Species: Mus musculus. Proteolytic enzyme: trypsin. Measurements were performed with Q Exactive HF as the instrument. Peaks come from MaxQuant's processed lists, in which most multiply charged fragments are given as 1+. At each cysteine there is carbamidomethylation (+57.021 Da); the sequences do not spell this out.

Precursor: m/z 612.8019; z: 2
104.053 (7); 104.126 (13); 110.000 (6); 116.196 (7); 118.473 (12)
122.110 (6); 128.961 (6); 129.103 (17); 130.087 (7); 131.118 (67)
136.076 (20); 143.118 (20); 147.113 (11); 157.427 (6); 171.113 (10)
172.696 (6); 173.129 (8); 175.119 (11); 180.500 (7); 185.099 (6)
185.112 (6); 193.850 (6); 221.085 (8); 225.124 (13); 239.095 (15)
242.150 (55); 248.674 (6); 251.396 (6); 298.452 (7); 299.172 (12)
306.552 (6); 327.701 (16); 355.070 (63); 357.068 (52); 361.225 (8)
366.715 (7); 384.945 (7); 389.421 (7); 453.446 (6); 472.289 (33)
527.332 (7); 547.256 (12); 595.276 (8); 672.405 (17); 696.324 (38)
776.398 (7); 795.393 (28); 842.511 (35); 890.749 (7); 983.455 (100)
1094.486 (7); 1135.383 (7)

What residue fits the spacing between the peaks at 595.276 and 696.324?
The separation is 101.048, consistent with threonine (T) at residue mass 101.048.

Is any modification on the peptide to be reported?
No, none to report.

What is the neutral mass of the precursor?
With 1.00728 as the proton mass, (m/z − 1.00728) × 2 = 1223.589 Da.

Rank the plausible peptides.
LQGMVTETSMK (prob. 99%)

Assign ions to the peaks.
104.053: imm. M | 129.103: y1-H2O | 130.087: y1-NH3 | 147.113: y1 | 225.124: b2-NH3 | 242.150: b2 | 299.172: b3 | 547.256: y10-H2O(2+) | 595.276: y5 | 696.324: y6 | 795.393: y7 | 983.455: y9 | 1094.486: y10-NH3

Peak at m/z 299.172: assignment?
At m/z 299.172 the ion is b3, which denotes the first 3 residues (LQG), charge 1+.

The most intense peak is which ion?
For m/z 983.455, the assignment is y9: the last 9 residues (GMVTETSMK), charge 1+.

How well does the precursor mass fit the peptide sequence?
A theoretical m/z of 612.8018 puts the error at +0.2 ppm.